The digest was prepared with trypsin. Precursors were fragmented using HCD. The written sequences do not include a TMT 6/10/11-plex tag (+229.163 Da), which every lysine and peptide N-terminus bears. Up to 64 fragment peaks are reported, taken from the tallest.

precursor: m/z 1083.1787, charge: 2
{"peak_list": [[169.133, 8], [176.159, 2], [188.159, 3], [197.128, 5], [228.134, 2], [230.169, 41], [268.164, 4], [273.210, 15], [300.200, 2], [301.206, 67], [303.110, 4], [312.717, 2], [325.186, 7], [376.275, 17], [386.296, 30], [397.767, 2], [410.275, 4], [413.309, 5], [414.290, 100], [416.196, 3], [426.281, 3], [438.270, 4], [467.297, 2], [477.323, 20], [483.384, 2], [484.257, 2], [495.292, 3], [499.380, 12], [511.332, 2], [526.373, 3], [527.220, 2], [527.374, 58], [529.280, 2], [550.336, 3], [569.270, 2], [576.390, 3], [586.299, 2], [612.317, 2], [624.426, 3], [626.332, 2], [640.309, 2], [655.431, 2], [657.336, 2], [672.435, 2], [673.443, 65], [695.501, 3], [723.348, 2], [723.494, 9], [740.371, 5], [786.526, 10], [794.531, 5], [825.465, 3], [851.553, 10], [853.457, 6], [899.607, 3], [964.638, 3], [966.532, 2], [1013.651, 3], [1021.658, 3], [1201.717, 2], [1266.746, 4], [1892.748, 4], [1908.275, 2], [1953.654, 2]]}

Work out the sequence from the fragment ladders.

The precursor's neutral mass is 2164.343 Da, given m/z 1083.1787 and charge 2+.

y ladder as read from the C-terminus, with water plus a proton (19.018) as the base:
y1 376.275: +357.257 = K(+229.16)
y2 477.323: +101.048 = T
y3 576.390: +99.067 = V
y4 673.443: +97.053 = P
y5 786.526: +113.083 = L/I
y6 899.607: +113.081 = L/I
y7 1013.651: +114.044 = N
y9 1201.717: +188.066 = a gap that fits G + M, or S + T (order open)
Taking the last y ion from MH+ leaves 963.63 = a stretch of undetermined residues

For the b series, read from the N-terminus and start from a proton (1.007):
b1 301.206: +300.199 = A with the terminal +229.16
b2 414.290: +113.084 = L/I
b3 527.374: +113.084 = L/I
b4 624.426: +97.052 = P
b5 723.494: +99.068 = V
b6 794.531: +71.037 = A
b7 851.553: +57.022 = G
b8 964.638: +113.085 = L/I
b9 1021.658: +57.020 = G
b11 1266.746: +245.088 = a gap that fits M + N (order open)

The complement of y 1013.651 lies 131.05 from b 1021.658: M

The peptide assignment is AIIPVAGLGMNLLPVTK, for which the calculated mass is 2164.342 Da. The ladders do not distinguish L from I.

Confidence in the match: 90%
Peak annotations: b2 414.29; b1 301.21; y4 673.44; b3 527.37; intact tag 230.17; a2 386.30; y2 477.32; y1 376.28; a1 273.21; a3 499.38; y5 786.53; b7 851.55; b5 723.49; int(PV-CO) 169.13; int(PVAG) 325.19; int(PV) 197.13; b6 794.53; int(PVA) 268.16; int(GMN) 303.11; int(NLLP) 438.27; b11 1266.75; int(LGMN) 416.20; b9 1021.66; b4 624.43; int(PVAGLG) 495.29; b8 964.64; y3 576.39; y6 899.61; y7 1013.65; a5 695.50; y9 1201.72; int(NL) 228.13; y4-H2O 655.43